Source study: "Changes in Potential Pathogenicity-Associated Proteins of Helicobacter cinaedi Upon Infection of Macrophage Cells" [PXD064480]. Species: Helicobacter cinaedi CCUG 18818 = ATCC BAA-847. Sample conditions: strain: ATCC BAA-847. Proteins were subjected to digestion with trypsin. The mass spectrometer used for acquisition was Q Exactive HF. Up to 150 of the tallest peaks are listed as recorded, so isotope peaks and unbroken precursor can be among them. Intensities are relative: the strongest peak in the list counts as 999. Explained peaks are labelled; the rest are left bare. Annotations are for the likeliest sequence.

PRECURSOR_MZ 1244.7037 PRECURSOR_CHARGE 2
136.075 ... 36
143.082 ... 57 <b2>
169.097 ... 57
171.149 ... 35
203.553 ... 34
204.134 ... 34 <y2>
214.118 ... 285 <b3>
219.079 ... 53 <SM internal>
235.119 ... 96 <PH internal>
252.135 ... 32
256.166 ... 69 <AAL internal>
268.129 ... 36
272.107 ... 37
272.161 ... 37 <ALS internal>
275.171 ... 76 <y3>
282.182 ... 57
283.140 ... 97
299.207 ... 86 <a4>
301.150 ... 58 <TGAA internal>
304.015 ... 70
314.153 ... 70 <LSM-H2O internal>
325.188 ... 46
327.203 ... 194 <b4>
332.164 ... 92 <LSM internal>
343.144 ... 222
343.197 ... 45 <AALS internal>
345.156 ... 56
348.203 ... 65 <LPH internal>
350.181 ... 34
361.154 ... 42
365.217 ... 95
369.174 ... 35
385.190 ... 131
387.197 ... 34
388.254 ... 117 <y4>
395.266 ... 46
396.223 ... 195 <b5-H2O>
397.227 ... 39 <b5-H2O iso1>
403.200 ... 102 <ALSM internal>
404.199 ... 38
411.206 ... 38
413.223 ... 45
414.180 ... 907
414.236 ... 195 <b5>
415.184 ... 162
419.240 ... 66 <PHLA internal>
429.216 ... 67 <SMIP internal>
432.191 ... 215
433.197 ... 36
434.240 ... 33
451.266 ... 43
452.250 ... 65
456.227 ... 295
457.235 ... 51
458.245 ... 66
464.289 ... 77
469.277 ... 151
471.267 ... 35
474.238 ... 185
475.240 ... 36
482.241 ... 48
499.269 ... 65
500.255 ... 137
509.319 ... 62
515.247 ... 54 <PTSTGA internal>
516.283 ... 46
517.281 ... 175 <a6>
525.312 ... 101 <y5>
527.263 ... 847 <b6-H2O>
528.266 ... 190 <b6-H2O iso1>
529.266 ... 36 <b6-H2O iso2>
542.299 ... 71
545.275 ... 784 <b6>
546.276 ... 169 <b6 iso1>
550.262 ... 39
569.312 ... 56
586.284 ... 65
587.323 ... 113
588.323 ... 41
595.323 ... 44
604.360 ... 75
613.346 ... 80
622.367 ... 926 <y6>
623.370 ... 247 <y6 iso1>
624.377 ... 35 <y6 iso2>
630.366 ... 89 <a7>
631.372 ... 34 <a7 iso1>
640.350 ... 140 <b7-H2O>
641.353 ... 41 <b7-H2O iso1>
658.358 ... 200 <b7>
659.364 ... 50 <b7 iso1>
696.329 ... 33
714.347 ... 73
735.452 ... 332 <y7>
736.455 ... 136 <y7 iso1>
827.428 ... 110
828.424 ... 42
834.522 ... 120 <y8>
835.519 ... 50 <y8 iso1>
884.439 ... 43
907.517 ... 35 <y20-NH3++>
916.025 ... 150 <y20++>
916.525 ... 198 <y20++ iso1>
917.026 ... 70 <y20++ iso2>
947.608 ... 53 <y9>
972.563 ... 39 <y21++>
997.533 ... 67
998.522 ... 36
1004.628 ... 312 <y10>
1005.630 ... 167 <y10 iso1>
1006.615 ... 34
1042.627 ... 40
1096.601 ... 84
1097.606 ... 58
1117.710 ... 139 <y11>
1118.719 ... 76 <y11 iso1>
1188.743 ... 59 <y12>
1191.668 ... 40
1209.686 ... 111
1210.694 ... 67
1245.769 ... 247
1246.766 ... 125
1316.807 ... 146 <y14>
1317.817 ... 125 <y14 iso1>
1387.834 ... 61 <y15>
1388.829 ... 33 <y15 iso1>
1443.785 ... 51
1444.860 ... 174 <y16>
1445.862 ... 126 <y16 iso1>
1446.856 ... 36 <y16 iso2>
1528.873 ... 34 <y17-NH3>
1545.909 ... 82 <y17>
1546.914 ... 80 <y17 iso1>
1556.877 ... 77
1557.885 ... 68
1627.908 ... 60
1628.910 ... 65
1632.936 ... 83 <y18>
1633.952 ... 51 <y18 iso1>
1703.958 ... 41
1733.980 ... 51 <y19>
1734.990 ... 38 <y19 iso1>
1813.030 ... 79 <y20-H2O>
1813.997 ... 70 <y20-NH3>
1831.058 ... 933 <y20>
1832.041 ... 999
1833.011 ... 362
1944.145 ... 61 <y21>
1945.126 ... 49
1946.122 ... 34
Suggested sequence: AAALSMIPTSTGAAGAIGLVLPHLAGK
Certainty: confident
Calculated monoisotopic mass: 2487.3883 Da
Precursor error: +1.8 ppm
Share of listed intensity explained: 58%
Bonds covered: 23 of 26
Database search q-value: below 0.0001
Species: Helicobacter cinaedi
Neutral mass: 2487.393 Da
Order not fixed by the main ion series: A14-G15, G26-K27